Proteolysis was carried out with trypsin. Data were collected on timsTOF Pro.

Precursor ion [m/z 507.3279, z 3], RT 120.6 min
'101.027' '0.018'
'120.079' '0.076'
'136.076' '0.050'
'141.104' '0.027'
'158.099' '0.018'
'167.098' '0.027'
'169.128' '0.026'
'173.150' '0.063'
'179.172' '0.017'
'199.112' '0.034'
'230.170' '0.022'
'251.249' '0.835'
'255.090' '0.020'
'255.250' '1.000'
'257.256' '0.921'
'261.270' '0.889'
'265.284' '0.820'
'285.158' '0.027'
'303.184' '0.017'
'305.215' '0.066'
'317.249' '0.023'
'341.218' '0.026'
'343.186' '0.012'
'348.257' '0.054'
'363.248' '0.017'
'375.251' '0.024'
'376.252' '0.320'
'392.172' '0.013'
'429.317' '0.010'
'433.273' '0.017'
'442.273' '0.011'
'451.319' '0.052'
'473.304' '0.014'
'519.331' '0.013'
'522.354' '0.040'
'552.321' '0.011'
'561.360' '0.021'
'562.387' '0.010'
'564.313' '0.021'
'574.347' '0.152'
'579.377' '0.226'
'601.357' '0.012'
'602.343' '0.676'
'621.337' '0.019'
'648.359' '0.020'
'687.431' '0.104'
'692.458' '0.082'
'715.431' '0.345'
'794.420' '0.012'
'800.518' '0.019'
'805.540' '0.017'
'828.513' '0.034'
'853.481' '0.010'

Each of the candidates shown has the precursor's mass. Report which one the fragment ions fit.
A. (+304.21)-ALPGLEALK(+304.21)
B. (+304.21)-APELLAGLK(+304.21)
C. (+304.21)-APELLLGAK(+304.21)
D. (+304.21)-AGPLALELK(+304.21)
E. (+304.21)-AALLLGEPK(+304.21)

It is C, (+304.21)-APELLLGAK(+304.21).

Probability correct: 0.99
Marked peaks:
y1	451.319
y2	522.354
y3	579.377
y4	692.458
y5	805.540
b1	376.252
b2	473.304
b3	602.343
b4	715.431
b5	828.513
a1	348.257
a3	574.347
a4	687.431
a5	800.518
whole tag	305.215